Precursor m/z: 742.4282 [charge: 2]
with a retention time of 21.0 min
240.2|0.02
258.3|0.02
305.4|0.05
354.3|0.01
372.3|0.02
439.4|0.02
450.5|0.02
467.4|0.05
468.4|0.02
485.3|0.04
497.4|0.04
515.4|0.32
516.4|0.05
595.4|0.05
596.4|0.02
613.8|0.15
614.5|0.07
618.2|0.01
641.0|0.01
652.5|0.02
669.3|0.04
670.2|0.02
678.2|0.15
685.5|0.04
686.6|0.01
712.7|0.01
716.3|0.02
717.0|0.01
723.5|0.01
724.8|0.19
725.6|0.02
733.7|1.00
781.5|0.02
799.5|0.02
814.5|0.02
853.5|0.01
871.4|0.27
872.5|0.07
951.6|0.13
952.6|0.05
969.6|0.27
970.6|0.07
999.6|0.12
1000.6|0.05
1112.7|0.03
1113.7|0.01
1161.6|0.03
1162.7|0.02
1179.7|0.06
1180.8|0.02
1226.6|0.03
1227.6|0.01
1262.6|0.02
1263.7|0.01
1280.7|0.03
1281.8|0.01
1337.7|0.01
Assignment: EKNIKGEAVPITGK
ID confidence: 99%
Chemical formula: C65H114N18O21
Mass error: +0.8 ppm
Matched intensity: 83%
Bond coverage: 11 of 13
Protein's organism: Magallana gigas
Observed mass: 1482.842 Da
Peak labels:
240.2|0.02 [unassigned]
258.3|0.02 [unassigned]
305.4|0.05 [y3]
354.3|0.01 [unassigned]
372.3|0.02 [unassigned]
439.4|0.02 [unassigned]
450.5|0.02 [unassigned]
467.4|0.05 [b4-H2O]
468.4|0.02 [unassigned]
485.3|0.04 [b4]
497.4|0.04 [y5-H2O]
515.4|0.32 [y5]
516.4|0.05 [y5 M+1]
595.4|0.05 [b5-H2O]
596.4|0.02 [unassigned]
613.8|0.15 [y12^2]
614.5|0.07 [y6]
618.2|0.01 [unassigned]
641.0|0.01 [unassigned]
652.5|0.02 [unassigned]
669.3|0.04 [unassigned]
670.2|0.02 [unassigned]
678.2|0.15 [y13^2]
685.5|0.04 [y7]
686.6|0.01 [y7 M+1]
712.7|0.01 [unassigned]
716.3|0.02 [unassigned]
717.0|0.01 [unassigned]
723.5|0.01 [unassigned]
724.8|0.19 [unassigned]
725.6|0.02 [unassigned]
733.7|1.00 [precursor-H2O^2]
781.5|0.02 [unassigned]
799.5|0.02 [b7]
814.5|0.02 [y8]
853.5|0.01 [unassigned]
871.4|0.27 [y9]
872.5|0.07 [y9 M+1]
951.6|0.13 [b9-H2O]
952.6|0.05 [unassigned]
969.6|0.27 [b9]
970.6|0.07 [b9 M+1]
999.6|0.12 [y10]
1000.6|0.05 [y10 M+1]
1112.7|0.03 [y11]
1113.7|0.01 [y11 M+1]
1161.6|0.03 [b11-H2O]
1162.7|0.02 [unassigned]
1179.7|0.06 [b11]
1180.8|0.02 [b11 M+1]
1226.6|0.03 [y12]
1227.6|0.01 [y12 M+1]
1262.6|0.02 [unassigned]
1263.7|0.01 [unassigned]
1280.7|0.03 [b12]
1281.8|0.01 [b12 M+1]
1337.7|0.01 [unassigned]

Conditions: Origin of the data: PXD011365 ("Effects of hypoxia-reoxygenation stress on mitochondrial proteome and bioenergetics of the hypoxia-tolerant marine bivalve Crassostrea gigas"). The origin of the sample is Magallana gigas. Cleavage enzyme: trypsin. Note that fragmentation was by CID. Fragment tolerance: 0.5 m/z.